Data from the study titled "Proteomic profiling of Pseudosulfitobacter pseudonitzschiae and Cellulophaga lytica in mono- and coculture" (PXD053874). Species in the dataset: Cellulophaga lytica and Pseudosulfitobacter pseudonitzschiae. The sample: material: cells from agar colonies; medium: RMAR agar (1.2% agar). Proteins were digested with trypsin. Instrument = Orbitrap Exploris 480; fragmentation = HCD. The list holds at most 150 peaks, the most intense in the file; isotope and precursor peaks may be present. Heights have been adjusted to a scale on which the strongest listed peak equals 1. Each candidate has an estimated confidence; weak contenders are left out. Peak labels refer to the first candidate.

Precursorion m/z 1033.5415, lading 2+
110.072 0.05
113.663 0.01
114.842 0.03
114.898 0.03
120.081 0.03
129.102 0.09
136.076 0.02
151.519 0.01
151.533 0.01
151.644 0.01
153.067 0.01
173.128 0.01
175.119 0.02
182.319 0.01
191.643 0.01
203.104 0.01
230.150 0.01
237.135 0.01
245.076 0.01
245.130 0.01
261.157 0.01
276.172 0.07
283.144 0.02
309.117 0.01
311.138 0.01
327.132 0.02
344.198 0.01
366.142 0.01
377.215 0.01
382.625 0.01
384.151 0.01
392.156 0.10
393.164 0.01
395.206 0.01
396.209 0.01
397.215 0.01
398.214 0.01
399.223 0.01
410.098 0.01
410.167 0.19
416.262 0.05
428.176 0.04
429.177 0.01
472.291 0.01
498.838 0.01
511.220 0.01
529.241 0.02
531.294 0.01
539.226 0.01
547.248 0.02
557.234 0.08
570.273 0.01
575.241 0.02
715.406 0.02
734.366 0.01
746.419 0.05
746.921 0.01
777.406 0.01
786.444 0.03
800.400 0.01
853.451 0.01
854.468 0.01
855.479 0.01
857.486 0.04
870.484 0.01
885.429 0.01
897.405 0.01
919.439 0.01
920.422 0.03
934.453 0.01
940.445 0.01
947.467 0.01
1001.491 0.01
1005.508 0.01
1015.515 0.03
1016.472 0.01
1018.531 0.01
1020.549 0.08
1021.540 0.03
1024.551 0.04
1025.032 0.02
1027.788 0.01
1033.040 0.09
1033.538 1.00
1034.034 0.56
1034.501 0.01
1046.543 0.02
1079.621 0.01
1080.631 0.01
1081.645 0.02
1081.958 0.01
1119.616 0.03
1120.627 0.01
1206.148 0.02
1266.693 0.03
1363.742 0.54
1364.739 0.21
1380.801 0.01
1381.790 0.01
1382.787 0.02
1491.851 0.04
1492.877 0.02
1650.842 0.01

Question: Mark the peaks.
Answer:
120.081 F immonium
136.076 Y immonium
175.119 y1
245.130 PF internal
276.172 FK internal
309.117 b4-H2O
327.132 b4
344.198 PFV internal
410.167 b5-H2O
416.262 y3
428.176 b5
429.177 b5 M+1
472.291 KPFV internal
531.294 y4
557.234 b6-H2O
575.241 b6
715.406 y6
746.419 y13++
746.921 y13++ M+1
786.444 y7
800.400 b8
857.486 y8
870.484 y15++
947.467 b9
1020.549 y9
1024.551 prec-H2O++
1025.032 prec-NH3++
1033.538 prec++
1034.034 prec++ M+1
1046.543 b10
1119.616 y10
1120.627 y10 M+1
1266.693 y11
1363.742 y12
1364.739 y12 M+1
1491.851 y13
1650.842 b16

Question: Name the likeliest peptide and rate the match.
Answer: [Gln->pyro-Glu]-QAGSTFKPFVYAAAIDQLR
Probability: 0.99